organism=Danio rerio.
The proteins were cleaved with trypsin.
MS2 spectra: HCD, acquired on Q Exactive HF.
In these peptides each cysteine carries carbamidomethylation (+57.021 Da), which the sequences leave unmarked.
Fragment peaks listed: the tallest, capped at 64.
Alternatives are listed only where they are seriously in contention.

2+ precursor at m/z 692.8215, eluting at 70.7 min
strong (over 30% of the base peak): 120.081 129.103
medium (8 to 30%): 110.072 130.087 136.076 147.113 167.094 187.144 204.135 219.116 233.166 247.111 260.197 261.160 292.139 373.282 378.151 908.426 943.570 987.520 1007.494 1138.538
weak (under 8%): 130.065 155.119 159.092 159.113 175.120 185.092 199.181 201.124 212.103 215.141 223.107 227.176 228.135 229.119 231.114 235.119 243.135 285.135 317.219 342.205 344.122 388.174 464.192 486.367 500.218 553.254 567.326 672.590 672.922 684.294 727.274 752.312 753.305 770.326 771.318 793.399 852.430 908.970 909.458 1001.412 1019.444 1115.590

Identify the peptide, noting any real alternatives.
M(+15.99)VMVDLLCEMK - 0.90 or MVM(+15.99)VDLLCEMK - 0.05

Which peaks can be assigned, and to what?
y1-H2O	129.103
y1-NH3	130.087
y1	147.113
a2	219.116
b2	247.111
b3	378.151
y6	793.399
y7	908.426
y8	1007.494
y9	1138.538

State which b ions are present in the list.
b2 and b3.

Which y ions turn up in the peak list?
y1, y6, y7, y8 and y9.

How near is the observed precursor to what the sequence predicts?
We calculate m/z 692.8208, so the error is +1.0 ppm.

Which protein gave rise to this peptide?
Uncharacterized protein LOC767682 (sb:cb283, Q08CQ0), residues 350 to 360; the same sequence is also encoded elsewhere (other genes: 1).